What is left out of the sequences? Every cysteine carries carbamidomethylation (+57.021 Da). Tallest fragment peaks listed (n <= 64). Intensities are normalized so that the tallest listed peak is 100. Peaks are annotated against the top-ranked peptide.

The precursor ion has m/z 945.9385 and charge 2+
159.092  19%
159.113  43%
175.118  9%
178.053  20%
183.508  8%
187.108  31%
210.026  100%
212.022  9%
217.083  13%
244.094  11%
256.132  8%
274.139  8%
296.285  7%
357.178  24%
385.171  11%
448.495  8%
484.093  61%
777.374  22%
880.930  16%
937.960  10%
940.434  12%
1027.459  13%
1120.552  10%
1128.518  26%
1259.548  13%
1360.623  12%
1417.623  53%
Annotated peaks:
y1 +R 175.118
y7 777.374
y8 +Y 940.434
y9 +S 1027.459
y10 +T 1128.518
y11 +M 1259.548
y12 +T 1360.623
y13 +G 1417.623
b3-H2O 244.094
b4-H2O 357.178
Top hit: SSSLVGTMTSYSGALNCR
ID confidence: probable, 90%
Calculated monoisotopic mass: 1889.8611 Da; Precursor error: +0.7 ppm; Intensity explained: 34%; Bonds covered: 8 of 17; Neutral mass: 1889.862 Da

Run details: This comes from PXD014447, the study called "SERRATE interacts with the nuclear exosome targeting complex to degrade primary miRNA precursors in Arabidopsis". The origin of the sample is Arabidopsis thaliana. The proteins underwent trypsin digestion. The experiment used Q Exactive as its mass spectrometer.